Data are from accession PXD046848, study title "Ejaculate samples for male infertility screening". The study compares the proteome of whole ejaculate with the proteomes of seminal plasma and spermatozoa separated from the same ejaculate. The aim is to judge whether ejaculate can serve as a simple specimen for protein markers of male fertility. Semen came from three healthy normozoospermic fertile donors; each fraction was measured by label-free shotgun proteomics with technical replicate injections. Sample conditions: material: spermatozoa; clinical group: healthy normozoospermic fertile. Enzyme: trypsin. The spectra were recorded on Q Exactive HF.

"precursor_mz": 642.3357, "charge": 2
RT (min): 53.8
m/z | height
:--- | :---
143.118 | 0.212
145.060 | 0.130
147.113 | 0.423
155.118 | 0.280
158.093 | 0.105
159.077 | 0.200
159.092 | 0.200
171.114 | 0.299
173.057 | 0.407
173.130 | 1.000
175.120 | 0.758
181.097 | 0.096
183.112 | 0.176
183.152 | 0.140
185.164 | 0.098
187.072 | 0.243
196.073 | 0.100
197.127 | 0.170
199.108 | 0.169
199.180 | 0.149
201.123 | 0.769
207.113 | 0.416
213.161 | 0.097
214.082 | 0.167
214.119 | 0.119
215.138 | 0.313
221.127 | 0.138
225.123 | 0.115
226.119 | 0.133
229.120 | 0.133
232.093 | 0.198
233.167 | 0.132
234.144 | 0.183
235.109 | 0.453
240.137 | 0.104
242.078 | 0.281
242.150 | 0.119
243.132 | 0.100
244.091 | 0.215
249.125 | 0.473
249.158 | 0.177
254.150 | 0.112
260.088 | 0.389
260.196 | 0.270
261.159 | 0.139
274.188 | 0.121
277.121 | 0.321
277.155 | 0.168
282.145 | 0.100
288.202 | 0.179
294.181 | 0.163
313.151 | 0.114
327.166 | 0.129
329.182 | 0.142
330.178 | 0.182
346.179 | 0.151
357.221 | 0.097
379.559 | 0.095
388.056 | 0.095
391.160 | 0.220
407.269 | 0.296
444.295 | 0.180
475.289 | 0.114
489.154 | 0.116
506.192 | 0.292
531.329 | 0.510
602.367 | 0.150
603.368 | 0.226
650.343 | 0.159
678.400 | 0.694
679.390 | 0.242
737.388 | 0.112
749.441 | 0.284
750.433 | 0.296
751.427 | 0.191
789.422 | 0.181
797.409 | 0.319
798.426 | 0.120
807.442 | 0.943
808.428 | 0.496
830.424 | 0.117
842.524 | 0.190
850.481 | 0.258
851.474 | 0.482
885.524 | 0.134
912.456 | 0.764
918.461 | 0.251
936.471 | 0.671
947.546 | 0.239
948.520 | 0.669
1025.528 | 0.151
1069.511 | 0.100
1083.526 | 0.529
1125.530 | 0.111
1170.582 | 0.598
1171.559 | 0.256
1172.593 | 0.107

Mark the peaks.
158.093 -> y1-NH3, 173.130 -> a2, 175.120 -> y1, 183.112 -> b2-H2O, 201.123 -> b2, 274.188 -> y2, 330.178 -> b3-H2O, 444.295 -> y4, 531.329 -> y5, 678.400 -> y6, 789.422 -> y7-H2O, 807.442 -> y7, 918.461 -> y8-H2O, 936.471 -> y8, 1083.526 -> y9, 1170.582 -> y10

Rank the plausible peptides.
ISFEEFSAVVR, probability 0.99